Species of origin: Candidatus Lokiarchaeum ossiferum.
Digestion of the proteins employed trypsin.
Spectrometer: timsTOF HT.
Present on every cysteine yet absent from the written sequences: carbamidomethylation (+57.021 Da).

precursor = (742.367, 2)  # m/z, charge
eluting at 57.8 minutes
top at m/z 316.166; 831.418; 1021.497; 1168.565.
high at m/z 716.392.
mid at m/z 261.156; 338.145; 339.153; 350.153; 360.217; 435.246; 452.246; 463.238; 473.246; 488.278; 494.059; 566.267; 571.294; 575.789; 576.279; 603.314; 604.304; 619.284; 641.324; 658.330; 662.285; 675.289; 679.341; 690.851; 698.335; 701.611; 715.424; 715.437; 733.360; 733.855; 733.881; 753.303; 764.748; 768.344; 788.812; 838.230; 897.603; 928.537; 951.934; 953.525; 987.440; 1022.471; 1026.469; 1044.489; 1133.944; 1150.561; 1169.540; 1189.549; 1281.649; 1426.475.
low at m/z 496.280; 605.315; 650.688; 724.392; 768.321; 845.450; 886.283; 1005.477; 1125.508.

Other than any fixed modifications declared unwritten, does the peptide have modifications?
Yes, record oxidation to kynurenine on W5.

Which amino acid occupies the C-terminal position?
K, that is, lysine.

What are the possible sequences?
MALFW[+3.9949]DLDQVNK
Confidence: 90%
Alternative assignments: -

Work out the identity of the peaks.
1021.497  y8
831.418  y7
1168.565  y9
316.166  b3
716.392  y6
435.246  a4
1281.649  y10
603.314  y5
261.156  y2
488.278  y4
1150.561  y9-18
733.855  parent-17^2
463.238  b4
768.344  b6
575.789  y9-18^2
641.324  y10^2
733.360  parent-18^2
576.279  y9-17^2

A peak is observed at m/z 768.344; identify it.
It is b6 at m/z 768.344: the first 6 residues (MALFWD), charge 1+.